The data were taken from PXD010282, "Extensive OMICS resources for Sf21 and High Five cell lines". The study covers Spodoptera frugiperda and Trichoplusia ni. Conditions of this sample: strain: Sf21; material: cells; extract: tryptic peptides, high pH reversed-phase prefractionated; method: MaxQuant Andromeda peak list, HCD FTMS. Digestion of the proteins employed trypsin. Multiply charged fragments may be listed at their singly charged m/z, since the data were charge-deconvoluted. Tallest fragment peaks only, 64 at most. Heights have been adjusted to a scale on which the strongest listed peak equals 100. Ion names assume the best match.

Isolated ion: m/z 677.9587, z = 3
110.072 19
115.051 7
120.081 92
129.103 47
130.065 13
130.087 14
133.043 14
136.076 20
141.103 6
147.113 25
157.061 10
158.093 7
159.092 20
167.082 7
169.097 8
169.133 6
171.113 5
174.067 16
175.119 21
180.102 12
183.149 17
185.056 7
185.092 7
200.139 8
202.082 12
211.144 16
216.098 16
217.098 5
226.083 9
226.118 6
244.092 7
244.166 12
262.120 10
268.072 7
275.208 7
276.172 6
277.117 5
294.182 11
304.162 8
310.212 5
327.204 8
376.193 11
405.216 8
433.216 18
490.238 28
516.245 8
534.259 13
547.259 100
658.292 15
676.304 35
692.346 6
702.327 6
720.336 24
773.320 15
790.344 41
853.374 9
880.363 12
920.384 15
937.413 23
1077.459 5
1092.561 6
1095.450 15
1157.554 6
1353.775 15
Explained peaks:
175.119 y1 +R
376.193 y4 +GGS
433.216 y5 +G
490.238 y6 +G
547.259 y7 +G
676.304 y8 +E
790.344 y9 +N
937.413 y10 +F
276.172 b2 +KF
405.216 b3 +E
534.259 b4 +E
720.336 b5 +W
880.363 b6 +C[Carbamidomethyl]
1095.450 b8 +SQ
158.093 y1-NH3
658.292 y8-H2O
773.320 y9-NH3
920.384 y10-NH3
516.245 b4-H2O
702.327 b5-H2O
1077.459 b8-H2O
692.346 a5
115.051 internal GG
202.082 internal GGS
216.098 internal SQ
226.083 internal NE-H2O
244.092 internal NE
262.120 internal FN
277.117 internal FE
120.081 imm(F)
133.043 imm(C(cam))
159.092 imm(W)
Rank 1: KFEEWC[Carbamidomethyl]SQFNEGGGGGSR [99%]
Modified residues: carbamidomethylation on C6; Molecular formula: C86H122N26O30S; Theoretical neutral mass: 2030.8541 Da; Precursor error: +0.1 ppm; Share of listed intensity explained: 63%; Backbone bonds with an ion: 13 of 17; Order taken from the database: K1-F2, S7-Q8, G15-S17